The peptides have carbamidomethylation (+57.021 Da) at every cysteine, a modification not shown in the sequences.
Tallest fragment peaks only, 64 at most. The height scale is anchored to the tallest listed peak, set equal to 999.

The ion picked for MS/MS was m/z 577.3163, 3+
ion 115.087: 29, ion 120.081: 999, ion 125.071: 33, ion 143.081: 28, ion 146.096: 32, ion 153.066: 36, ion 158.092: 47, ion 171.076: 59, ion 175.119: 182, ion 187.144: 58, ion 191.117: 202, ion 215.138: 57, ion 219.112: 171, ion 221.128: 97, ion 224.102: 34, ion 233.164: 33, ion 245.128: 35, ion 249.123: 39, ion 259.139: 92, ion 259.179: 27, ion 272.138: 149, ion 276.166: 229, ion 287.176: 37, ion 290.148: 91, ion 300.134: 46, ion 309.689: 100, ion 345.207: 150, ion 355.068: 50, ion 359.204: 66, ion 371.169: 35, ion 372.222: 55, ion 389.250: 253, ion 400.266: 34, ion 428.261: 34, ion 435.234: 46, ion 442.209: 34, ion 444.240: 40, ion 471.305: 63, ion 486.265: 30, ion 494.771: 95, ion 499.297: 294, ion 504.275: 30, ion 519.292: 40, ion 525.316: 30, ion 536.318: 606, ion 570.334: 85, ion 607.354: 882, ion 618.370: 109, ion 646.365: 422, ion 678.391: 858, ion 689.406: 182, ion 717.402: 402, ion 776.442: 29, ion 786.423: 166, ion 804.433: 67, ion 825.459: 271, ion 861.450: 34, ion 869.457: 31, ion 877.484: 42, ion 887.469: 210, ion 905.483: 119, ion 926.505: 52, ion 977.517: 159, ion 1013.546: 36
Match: GRTIAFASTFAAFLTR
Estimated confidence: 0.99
Other contenders: none
Modified residues: none
Calculated monoisotopic mass: 1728.9311 Da
Explained intensity: 84%
Bonds covered: 13 of 15
From protein: Transketolase-like protein 1 (TKTL1, P51854)
Observed mass: 1728.927 Da
Order not fixed by the main ion series: G1-T3
Fragment annotation:
internal-AA-CO 115.087
imm. F 120.081
internal-AA 143.081
b3²⁺ 158.092
y1 175.119
internal-TI-CO 187.144
internal-AF-CO 191.117
internal-TI 215.138
internal-AF 219.112
internal-TF-CO 221.128
internal-TF 249.123
y2-NH3 259.139
y2 276.166
internal-AFA 290.148
b7²⁺ 359.204
y3-NH3 372.222
y3 389.250
a4 400.266
b4 428.261
b9-H2O²⁺ 444.240
a5 471.305
b5 499.297
y4-NH3 519.292
y4 536.318
y5 607.354
a6 618.370
b6 646.365
y6 678.391
a7 689.406
b7 717.402
a8 776.442
b8-H2O 786.423
b8 804.433
y7 825.459
a9 877.484
b9-H2O 887.469
b9 905.483
y8 926.505
y9 1013.546

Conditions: The sample derives from Homo sapiens. The sample was digested using trypsin. Fragmentation = HCD.